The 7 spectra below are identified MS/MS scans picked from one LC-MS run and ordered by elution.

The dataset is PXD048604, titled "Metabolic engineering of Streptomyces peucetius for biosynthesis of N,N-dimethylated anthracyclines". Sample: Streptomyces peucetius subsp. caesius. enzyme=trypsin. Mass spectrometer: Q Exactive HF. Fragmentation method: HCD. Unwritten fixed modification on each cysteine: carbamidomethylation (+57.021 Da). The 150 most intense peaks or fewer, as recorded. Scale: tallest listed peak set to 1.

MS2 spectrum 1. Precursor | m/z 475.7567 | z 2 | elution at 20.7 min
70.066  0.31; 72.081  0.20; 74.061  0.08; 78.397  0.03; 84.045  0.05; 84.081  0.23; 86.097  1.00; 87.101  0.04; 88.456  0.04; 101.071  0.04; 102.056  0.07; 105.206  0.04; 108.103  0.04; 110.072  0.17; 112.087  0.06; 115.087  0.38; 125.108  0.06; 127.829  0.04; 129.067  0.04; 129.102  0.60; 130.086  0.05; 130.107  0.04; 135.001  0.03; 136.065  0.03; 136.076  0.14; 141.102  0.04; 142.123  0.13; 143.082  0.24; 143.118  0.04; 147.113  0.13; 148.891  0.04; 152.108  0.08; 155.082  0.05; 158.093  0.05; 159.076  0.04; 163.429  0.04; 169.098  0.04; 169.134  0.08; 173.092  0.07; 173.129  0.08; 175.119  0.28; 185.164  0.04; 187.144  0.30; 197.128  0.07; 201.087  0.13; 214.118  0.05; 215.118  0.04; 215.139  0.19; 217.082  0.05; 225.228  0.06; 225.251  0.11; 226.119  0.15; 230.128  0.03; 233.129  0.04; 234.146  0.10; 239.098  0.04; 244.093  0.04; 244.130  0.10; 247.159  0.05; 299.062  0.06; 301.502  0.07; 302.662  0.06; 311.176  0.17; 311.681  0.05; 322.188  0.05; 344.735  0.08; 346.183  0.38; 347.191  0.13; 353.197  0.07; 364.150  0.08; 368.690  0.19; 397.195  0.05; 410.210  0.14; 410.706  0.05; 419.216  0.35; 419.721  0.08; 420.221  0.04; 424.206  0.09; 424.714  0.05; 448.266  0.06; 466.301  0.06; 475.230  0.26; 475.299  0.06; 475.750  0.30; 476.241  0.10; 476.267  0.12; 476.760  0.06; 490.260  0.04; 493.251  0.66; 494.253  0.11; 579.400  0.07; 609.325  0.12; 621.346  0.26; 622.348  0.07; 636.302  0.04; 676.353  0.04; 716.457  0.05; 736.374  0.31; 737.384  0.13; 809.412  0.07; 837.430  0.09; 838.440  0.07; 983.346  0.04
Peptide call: LTDKFGNR
Match confidence: 99%
Close rivals: none close
Monoisotopic mass: 949.4981 Da | Precursor mass error: +0.8 ppm | Backbone bonds with an ion: 6 of 7 | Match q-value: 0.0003
Fragment assignments: 175.119 y1, 346.183 y3, 493.251 y4, 621.346 y5, 311.176 y5²⁺, 736.374 y6, 368.690 y6²⁺, 419.216 y7²⁺, 215.139 b2, 158.093 y1-NH3, 302.662 y5-NH3²⁺, 410.210 y7-H2O²⁺, 197.128 b2-H2O, 187.144 a2, 217.082 int TD, 244.130 int DK, 74.061 imm(T), 84.081 imm(K-NH3), 86.097 imm(L/I), 112.087 imm(R-NH3), 87.101 imm(L/I) M+1, 311.681 y5²⁺ M+1, 419.721 y7²⁺ M+1, 420.221 y7²⁺ M+2, 494.253 y4 M+1, 622.348 y5 M+1, 737.384 y6 M+1

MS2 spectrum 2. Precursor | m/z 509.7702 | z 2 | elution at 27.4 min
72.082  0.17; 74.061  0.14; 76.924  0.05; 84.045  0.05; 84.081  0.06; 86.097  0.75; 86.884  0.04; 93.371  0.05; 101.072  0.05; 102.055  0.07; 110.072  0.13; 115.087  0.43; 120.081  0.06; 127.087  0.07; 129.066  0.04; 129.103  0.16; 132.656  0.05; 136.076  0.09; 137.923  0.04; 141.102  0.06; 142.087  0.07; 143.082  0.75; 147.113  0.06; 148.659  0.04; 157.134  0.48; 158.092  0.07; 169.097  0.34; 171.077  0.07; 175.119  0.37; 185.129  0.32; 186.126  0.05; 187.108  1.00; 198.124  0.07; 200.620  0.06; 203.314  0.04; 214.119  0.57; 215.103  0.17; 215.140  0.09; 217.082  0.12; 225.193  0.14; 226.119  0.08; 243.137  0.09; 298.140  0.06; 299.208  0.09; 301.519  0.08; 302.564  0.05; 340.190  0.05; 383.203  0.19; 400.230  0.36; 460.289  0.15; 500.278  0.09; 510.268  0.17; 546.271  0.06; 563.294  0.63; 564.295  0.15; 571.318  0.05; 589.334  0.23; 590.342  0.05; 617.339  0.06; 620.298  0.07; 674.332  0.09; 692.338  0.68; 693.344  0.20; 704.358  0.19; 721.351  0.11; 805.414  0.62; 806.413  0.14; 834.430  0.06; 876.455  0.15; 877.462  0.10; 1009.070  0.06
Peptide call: AAALEYPQR
Match confidence: 99%
Close rivals: none close
Monoisotopic mass: 1017.5243 Da | Precursor mass error: +1.5 ppm | Backbone bonds with an ion: 6 of 8 | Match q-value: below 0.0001
Fragment assignments: 175.119 y1, 400.230 y3, 563.294 y4, 692.338 y5, 805.414 y6, 876.455 y7, 143.082 b2, 214.119 b3, 158.092 y1-NH3, 383.203 y3-NH3, 546.271 y4-NH3, 674.332 y5-H2O, 115.087 a2, 186.126 a3, 157.134 int AL-CO, 185.129 int AL, 198.124 int PQ-CO, 226.119 int PQ, 84.045 imm(E-H2O), 86.097 imm(L/I), 101.072 imm(Q), 102.055 imm(E), 136.076 imm(Y), 564.295 y4 M+1, 693.344 y5 M+1, 806.413 y6 M+1, 877.462 y7 M+1

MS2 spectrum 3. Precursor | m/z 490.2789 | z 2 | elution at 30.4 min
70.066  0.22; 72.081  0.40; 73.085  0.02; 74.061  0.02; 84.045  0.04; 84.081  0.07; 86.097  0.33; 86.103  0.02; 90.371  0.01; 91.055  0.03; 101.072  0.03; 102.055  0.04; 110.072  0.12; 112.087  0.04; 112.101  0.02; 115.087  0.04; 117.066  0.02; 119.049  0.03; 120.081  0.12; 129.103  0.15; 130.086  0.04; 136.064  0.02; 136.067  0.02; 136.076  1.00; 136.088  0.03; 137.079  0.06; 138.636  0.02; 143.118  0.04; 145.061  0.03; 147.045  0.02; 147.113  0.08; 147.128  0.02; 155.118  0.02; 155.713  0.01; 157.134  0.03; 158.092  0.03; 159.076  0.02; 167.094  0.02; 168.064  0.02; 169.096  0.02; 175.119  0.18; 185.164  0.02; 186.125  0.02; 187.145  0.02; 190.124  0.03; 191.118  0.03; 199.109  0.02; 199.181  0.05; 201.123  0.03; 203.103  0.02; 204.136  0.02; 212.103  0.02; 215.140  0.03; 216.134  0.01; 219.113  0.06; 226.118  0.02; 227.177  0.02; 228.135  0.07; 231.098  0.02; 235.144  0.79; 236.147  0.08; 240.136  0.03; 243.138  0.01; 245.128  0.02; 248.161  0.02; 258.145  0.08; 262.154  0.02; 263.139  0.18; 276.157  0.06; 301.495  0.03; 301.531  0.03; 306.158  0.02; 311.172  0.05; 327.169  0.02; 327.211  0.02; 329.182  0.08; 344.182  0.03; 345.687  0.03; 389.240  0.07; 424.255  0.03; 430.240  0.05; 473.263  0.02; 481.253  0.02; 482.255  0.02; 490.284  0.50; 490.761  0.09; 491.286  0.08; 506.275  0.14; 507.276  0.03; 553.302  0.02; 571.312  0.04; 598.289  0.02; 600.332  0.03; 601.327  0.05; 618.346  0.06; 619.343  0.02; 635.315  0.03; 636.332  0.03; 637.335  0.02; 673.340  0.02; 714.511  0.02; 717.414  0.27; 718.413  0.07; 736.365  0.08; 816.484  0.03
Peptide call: YVVQTLEK
Match confidence: 99%
Close rivals: none close
Monoisotopic mass: 978.5386 Da | Precursor mass error: +4.7 ppm | Backbone bonds with an ion: 6 of 7 | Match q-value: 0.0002
Fragment assignments: 147.113 y1, 276.157 y2, 389.240 y3, 618.346 y5, 717.414 y6, 816.484 y7, 263.139 b2, 129.103 y1-H2O, 130.086 y1-NH3, 258.145 y2-H2O, 473.263 y4-NH3, 600.332 y5-H2O, 245.128 b2-H2O, 235.144 a2, 187.145 int TL-CO, 215.140 int TL, 228.135 int VQ, 311.172 int VQT-H2O, 329.182 int VQT, 344.182 int TLE, 72.081 imm(V), 74.061 imm(T), 84.045 imm(E-H2O), 84.081 imm(K-NH3), 86.097 imm(L/I), 101.072 imm(Q), 102.055 imm(E), 136.076 imm(Y), 73.085 imm(V) M+1, 137.079 imm(Y) M+1, 236.147 a2 M+1, 718.413 y6 M+1

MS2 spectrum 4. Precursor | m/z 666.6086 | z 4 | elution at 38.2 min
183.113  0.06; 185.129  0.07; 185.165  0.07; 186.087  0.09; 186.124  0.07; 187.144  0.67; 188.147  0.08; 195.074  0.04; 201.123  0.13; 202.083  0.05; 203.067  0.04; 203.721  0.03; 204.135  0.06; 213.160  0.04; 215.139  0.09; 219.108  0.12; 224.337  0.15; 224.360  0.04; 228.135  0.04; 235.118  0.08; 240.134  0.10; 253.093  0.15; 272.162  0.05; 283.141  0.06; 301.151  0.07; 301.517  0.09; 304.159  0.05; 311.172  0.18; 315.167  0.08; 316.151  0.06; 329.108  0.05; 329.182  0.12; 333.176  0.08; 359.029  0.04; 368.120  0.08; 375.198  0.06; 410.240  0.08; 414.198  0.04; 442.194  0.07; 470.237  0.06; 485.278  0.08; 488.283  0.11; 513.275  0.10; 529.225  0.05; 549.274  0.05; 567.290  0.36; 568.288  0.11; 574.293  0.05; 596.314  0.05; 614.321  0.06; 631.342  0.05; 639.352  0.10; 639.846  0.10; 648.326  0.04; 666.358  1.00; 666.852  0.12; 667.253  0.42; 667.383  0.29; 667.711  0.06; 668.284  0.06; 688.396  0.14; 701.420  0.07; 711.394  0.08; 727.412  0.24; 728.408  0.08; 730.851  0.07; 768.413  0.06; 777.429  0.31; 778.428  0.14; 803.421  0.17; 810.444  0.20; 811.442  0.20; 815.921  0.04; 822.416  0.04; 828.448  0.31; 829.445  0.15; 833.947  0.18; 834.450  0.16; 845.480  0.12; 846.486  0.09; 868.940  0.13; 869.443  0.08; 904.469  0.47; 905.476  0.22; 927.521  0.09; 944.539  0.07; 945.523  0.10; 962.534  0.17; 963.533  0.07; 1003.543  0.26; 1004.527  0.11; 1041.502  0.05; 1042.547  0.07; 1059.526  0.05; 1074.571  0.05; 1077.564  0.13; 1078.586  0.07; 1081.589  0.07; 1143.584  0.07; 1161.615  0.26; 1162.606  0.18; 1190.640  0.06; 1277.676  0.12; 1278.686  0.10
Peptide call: TINRLETVDSGSISIDGKPLPHEGK
Match confidence: 99%
Close rivals: none close
Monoisotopic mass: 2662.3926 Da | Precursor mass error: +4.8 ppm | Backbone bonds with an ion: 16 of 24 | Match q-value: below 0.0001
Fragment assignments: 204.135 y2, 333.176 y3, 470.237 y4, 567.290 y5, 777.429 y7, 962.534 y9, 1077.564 y10, 1190.640 y11, 1277.676 y12, 639.352 y12²⁺, 811.442 y16²⁺, 868.940 y17²⁺, 215.139 b2, 329.182 b3, 485.278 b4, 727.412 b6, 828.448 b7, 927.521 b8, 1042.547 b9, 186.124 y2-H2O, 315.167 y3-H2O, 316.151 y3-NH3, 549.274 y5-H2O, 944.539 y9-H2O, 945.523 y9-NH3, 311.172 b3-H2O, 810.444 b7-H2O, 513.275 b9-NH3²⁺, 187.144 a2, 183.113 int TV-H2O, 201.123 int TV, 203.067 int DS, 228.135 int IN, 235.118 int PH, 301.151 int DGK, 574.293 int PLPHE, 188.147 a2 M+1, 568.288 y5 M+1, 778.428 y7 M+1, 829.445 b7 M+1, 869.443 y17²⁺ M+1, 963.533 y9 M+1, 1278.686 y12 M+1

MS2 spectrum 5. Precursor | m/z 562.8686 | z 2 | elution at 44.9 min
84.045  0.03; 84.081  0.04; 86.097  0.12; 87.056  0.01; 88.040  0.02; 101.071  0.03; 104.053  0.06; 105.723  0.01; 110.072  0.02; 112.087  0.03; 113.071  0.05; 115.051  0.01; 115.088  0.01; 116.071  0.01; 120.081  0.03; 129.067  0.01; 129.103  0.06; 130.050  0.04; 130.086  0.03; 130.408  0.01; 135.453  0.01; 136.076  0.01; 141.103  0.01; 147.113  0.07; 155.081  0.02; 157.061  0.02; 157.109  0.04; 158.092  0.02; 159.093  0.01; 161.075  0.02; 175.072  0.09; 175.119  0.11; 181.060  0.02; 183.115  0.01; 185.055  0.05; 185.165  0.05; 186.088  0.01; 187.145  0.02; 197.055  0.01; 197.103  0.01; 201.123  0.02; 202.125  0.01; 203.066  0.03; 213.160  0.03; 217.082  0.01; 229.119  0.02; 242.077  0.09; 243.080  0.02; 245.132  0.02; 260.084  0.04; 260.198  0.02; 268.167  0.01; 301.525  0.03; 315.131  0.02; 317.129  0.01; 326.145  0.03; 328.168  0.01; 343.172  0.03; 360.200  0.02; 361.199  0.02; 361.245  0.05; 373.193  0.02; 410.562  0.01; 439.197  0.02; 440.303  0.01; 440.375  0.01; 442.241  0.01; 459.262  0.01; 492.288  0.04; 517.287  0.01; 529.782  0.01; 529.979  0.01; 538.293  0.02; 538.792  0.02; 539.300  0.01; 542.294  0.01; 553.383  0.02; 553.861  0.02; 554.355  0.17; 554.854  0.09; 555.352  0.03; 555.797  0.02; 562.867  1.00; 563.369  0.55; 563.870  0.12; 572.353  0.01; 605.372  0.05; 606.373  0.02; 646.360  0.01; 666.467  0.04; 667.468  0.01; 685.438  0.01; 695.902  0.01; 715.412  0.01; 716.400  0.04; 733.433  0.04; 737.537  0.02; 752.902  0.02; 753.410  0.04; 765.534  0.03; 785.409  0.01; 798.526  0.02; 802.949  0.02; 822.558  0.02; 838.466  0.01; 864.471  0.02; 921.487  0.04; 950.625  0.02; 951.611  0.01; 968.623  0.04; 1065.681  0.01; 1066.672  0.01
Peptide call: RGLLILVGQR
Match confidence: 99%
Close rivals: none close
Monoisotopic mass: 1123.7190 Da | Precursor mass error: +3.3 ppm | Backbone bonds with an ion: 8 of 9 | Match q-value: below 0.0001
Fragment assignments: 175.119 y1, 360.200 y3, 459.262 y4, 572.353 y5, 685.438 y6, 798.526 y7, 968.623 y9, 440.303 b4, 553.383 b5, 666.467 b6, 765.534 b7, 822.558 b8, 950.625 b9, 157.109 y1-H2O, 158.092 y1-NH3, 343.172 y3-NH3, 442.241 y4-NH3, 951.611 y9-NH3, 197.103 b2-NH3, 737.537 a7, 553.861 parent-H2O²⁺, 554.355 parent-NH3²⁺, 562.867 parent²⁺, 84.045 imm(Q-NH3), 86.097 imm(L/I), 101.071 imm(Q), 112.087 imm(R-NH3), 554.854 parent-NH3²⁺ M+1, 555.352 parent-NH3²⁺ M+2, 563.369 parent²⁺ M+1, 563.870 parent²⁺ M+2, 667.468 b6 M+1

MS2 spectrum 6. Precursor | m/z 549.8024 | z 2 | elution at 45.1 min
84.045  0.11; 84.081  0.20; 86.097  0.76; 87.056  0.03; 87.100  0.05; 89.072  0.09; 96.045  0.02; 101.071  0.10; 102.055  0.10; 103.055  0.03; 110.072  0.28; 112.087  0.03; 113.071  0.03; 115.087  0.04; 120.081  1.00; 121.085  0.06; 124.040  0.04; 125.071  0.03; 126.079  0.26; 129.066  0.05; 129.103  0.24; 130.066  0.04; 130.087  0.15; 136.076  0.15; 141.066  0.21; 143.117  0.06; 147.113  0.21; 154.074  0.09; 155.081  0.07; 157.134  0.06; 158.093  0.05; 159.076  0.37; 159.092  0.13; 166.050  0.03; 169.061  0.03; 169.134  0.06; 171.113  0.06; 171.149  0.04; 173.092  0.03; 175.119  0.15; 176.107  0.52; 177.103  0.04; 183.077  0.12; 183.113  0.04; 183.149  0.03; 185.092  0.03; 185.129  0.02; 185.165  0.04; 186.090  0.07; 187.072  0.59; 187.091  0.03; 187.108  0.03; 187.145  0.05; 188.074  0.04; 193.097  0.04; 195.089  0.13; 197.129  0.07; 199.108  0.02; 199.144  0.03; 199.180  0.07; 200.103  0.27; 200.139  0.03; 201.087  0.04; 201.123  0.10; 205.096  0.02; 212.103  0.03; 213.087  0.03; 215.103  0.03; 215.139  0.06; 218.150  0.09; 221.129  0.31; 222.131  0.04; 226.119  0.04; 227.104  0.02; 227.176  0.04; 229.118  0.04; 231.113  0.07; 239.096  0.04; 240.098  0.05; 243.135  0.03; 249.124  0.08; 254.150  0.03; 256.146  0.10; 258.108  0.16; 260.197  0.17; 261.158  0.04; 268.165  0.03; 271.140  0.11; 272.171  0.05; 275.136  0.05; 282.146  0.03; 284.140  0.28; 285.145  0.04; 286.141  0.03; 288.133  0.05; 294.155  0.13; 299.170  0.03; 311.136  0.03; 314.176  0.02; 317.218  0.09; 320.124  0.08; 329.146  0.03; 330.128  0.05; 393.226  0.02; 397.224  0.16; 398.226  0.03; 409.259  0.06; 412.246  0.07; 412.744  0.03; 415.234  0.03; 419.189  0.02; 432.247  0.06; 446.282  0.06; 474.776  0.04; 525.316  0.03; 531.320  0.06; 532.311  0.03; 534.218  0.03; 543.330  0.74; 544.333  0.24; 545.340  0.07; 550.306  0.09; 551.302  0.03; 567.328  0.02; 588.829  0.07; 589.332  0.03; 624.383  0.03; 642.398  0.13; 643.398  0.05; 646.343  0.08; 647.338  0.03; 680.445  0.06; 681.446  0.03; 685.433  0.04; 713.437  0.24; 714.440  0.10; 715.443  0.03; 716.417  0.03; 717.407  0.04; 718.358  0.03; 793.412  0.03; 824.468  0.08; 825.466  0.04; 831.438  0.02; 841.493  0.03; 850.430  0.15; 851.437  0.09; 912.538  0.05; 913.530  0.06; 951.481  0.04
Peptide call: GEAQAVPWLK
Match confidence: 99%
Close rivals: none close
Monoisotopic mass: 1097.5869 Da | Precursor mass error: +3.0 ppm | Backbone bonds with an ion: 8 of 9 | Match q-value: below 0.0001
Fragment assignments: 147.113 y1, 260.197 y2, 446.282 y3, 543.330 y4, 642.398 y5, 713.437 y6, 841.493 y7, 912.538 y8, 187.072 b2, 258.108 b3, 129.103 y1-H2O, 130.087 y1-NH3, 525.316 y4-H2O, 824.468 y7-NH3, 169.061 b2-H2O, 240.098 b3-H2O, 159.076 a2, 268.165 int AVP, 271.140 int AQA, 299.170 int QAV, 311.136 int EAQ-H2O, 329.146 int EAQ, 397.224 int PWL, 84.045 imm(E-H2O), 84.081 imm(K-NH3), 86.097 imm(L/I), 101.071 imm(Q), 102.055 imm(E), 159.092 imm(W), 87.100 imm(L/I) M+1, 398.226 int PWL M+1, 544.333 y4 M+1, 545.340 y4 M+2, 643.398 y5 M+1, 714.440 y6 M+1, 715.443 y6 M+2, 825.466 y7-NH3 M+1
Likely interfering peptide: FTGFDVDVAK, charge 2, m/z 549.78; its peaks: 218.150 y2, 249.124 b2, 317.218 y3, 432.247 y4, 646.343 y6, 793.412 y7, 850.430 y8, 951.481 y9

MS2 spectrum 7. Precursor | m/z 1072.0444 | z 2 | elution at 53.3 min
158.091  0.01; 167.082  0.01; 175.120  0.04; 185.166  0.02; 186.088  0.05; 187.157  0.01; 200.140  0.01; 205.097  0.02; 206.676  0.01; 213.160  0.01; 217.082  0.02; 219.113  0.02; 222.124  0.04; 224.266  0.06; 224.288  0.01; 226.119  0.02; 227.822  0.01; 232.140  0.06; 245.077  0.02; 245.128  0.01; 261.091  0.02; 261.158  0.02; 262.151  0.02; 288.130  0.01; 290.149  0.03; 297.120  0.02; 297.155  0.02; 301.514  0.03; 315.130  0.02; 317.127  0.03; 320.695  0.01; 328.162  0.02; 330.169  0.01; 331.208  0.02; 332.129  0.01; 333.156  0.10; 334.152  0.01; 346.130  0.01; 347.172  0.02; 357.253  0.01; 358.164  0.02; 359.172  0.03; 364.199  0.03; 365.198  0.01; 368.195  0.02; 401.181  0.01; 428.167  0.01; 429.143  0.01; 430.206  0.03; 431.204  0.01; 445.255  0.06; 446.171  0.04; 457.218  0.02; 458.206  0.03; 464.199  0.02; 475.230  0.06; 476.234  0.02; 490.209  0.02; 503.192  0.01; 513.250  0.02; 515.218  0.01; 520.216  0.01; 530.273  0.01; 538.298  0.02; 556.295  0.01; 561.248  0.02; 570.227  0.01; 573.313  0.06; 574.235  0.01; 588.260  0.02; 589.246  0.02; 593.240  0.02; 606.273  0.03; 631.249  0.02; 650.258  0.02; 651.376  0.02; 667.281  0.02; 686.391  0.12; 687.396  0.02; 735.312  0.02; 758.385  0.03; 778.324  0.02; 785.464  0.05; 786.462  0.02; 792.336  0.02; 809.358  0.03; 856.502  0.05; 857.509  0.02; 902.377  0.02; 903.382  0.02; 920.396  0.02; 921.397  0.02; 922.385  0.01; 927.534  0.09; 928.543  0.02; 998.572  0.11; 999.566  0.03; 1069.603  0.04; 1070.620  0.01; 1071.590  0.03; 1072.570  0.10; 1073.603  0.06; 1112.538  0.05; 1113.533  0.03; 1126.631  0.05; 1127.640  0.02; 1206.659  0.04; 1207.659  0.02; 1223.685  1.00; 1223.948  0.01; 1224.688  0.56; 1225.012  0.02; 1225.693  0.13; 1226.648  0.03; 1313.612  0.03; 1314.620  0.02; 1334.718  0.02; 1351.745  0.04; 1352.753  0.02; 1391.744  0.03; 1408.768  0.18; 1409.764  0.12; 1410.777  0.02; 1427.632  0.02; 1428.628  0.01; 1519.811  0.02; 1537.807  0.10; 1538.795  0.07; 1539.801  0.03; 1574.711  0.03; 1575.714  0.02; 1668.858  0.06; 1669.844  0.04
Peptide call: AAFGQMEGQPGAAAAVLQNVGR
Match confidence: 99%
Close rivals: none close
Monoisotopic mass: 2142.0640 Da | Precursor mass error: +4.8 ppm | Backbone bonds with an ion: 19 of 21 | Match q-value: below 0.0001
Fragment assignments: 175.120 y1, 232.140 y2, 331.208 y3, 445.255 y4, 573.313 y5, 686.391 y6, 785.464 y7, 856.502 y8, 927.534 y9, 998.572 y10, 1069.603 y11, 1126.631 y12, 1223.685 y13, 1351.745 y14, 1408.768 y15, 1537.807 y16, 1668.858 y17, 290.149 b3, 347.172 b4, 475.230 b5, 606.273 b6, 735.312 b7, 792.336 b8, 920.396 b9, 158.091 y1-NH3, 1206.659 y13-NH3, 1334.718 y14-NH3, 1391.744 y15-NH3, 1519.811 y16-H2O, 457.218 b5-H2O, 458.206 b5-NH3, 588.260 b6-H2O, 589.246 b6-NH3, 902.377 b9-H2O, 262.151 a3, 185.166 int VL-CO, 186.088 int GQ, 205.097 int FG, 213.160 int VL, 219.113 int AF, 226.119 int QP, 261.091 int ME, 297.120 int EGQ-H2O, 297.155 int PGAA, 315.130 int EGQ, 317.127 int GQM, 333.156 int FGQ, 368.195 int PGAAA, 446.171 int GQME, 464.199 int FGQM, 476.234 b5 M+1, 687.396 y6 M+1, 786.462 y7 M+1, 857.509 y8 M+1, 903.382 b9-H2O M+1, 921.397 b9 M+1, 928.543 y9 M+1, 1127.640 y12 M+1, 1207.659 y13-NH3 M+1, 1224.688 y13 M+1, 1225.693 y13 M+2, 1352.753 y14 M+1, 1409.764 y15 M+1, 1410.777 y15 M+2